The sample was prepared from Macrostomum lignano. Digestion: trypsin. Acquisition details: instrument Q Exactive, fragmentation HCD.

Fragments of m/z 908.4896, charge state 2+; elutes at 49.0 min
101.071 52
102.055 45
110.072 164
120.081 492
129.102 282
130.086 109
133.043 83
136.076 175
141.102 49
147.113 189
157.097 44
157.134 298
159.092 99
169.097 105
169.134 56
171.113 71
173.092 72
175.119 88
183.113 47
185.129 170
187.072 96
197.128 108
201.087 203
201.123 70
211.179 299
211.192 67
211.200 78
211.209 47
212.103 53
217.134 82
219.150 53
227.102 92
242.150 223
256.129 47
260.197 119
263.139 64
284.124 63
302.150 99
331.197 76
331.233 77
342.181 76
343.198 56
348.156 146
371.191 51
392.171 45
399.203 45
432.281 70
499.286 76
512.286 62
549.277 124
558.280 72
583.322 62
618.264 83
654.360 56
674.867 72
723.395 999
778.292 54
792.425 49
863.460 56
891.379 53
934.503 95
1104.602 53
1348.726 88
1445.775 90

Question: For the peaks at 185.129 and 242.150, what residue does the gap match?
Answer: Spacing 57.021 -> glycine (G), residue mass 57.021.

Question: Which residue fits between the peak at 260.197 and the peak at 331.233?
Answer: For a gap of 71.036, the match is alanine (A), with residue mass 71.037.

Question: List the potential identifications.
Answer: AIGEPPFGLAATC[Carbamidomethyl]VTAIK
Probability correct: 0.99
Alternatives: none in contention

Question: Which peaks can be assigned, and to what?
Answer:
| m/z | ion |
|---|---|
| 723.395 | y14++ |
| 120.081 | imm. F |
| 157.134 | a2+ |
| 129.102 | y1-H2O+ |
| 242.150 | b3+ |
| 147.113 | y1+ |
| 185.129 | b2+ |
| 260.197 | y2+ |
| 130.086 | y1-NH3+ |
| 302.150 | internal-PFG |
| 187.072 | internal-GE |
| 934.503 | y9+ |
| 227.102 | internal-EP |
| 1445.775 | y14+ |
| 1348.726 | y13+ |
| 133.043 | imm. C(cam) |
| 331.233 | y3+ |
| 342.181 | internal-PPF |
| 173.092 | internal-AT |
| 674.867 | y13++ |
| 171.113 | internal-IG |
| 201.123 | internal-VT |
| 432.281 | y4+ |
| 284.124 | internal-GEP |
| 512.286 | internal-PPFGL |
| 583.322 | internal-PPFGLA |
| 343.198 | a4+ |
| 863.460 | y8+ |
| 1104.602 | y11+ |
| 371.191 | b4+ |
| 792.425 | y7+ |
| 183.113 | internal-VT-H2O |
| 399.203 | internal-PPFG |
| 102.055 | imm. E |

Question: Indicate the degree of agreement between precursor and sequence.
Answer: Calc. m/z 908.4873, error +2.5 ppm.

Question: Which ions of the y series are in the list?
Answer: y1, y2, y3, y4, y7, y8, y9, y11, y13 and y14.